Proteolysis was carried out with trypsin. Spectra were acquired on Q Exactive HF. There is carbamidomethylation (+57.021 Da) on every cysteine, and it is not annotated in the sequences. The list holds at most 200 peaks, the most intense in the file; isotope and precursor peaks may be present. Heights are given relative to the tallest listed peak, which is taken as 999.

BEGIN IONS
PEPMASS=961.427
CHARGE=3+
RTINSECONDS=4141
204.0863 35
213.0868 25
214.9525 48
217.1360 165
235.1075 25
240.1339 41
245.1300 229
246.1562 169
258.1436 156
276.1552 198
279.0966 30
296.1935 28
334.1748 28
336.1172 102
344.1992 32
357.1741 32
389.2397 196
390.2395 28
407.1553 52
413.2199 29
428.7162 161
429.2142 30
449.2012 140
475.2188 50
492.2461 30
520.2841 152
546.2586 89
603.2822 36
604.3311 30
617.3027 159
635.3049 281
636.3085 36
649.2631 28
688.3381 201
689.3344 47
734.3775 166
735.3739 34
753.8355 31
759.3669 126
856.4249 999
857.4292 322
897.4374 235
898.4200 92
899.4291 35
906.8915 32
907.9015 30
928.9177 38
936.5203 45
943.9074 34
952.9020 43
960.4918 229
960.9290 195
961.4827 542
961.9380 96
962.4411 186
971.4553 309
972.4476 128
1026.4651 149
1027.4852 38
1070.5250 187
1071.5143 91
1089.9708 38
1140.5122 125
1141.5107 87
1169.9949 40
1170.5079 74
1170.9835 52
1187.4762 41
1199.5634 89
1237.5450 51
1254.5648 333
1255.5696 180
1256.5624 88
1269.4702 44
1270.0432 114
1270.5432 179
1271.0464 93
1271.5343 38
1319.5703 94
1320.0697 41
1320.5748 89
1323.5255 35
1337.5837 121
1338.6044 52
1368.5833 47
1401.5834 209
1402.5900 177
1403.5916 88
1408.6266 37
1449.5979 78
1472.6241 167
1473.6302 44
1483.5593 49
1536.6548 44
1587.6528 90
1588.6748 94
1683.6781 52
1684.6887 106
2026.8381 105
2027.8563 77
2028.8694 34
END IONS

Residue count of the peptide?
A total of 26 residues.

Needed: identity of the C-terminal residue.
R, that is, arginine.

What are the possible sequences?
LMVSLCCANRDESFEVDPAAAANDAR (prob. 90%)

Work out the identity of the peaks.
213.0868 = internal DP, 217.1360 = a2, 235.1075 = internal SF, 240.1339 = internal PAA, 245.1300 = b2, 246.1562 = y2, 344.1992 = b3, 413.2199 = b4-18, 428.7162 = y9^2+, 429.2142 = y9^2+ 13C, 475.2188 = y4, 546.2586 = y5, 603.2822 = b10^2+, 617.3027 = y6, 688.3381 = y7, 759.3669 = y8, 856.4249 = y9, 857.4292 = y9 13C, 906.8915 = b15^2+, 971.4553 = y10, 1070.5250 = y11, 1089.9708 = y20^2+, 1169.9949 = y21^2+, 1199.5634 = y12, 1270.0432 = y23^2+, 1270.5432 = y23^2+ 13C, 1271.0464 = y23^2+ 13C2, 1319.5703 = y24^2+, 1320.0697 = y24^2+ 13C, 1320.5748 = y24^2+ 13C2, 1449.5979 = b12, 1536.6548 = b13, 2026.8381 = b17, 2027.8563 = b17 13C, 2028.8694 = b17 13C2
Probably co-isolated: LGYDAM(ox)NNEYVDMIEK (2+), giving 276.1552 = y2, 334.1748 = b3, 389.2397 = y3, 449.2012 = b4, 635.3049 = y5, 734.3775 = y6, 897.4374 = y7, 1254.5648 = y10, 1587.6528 = y13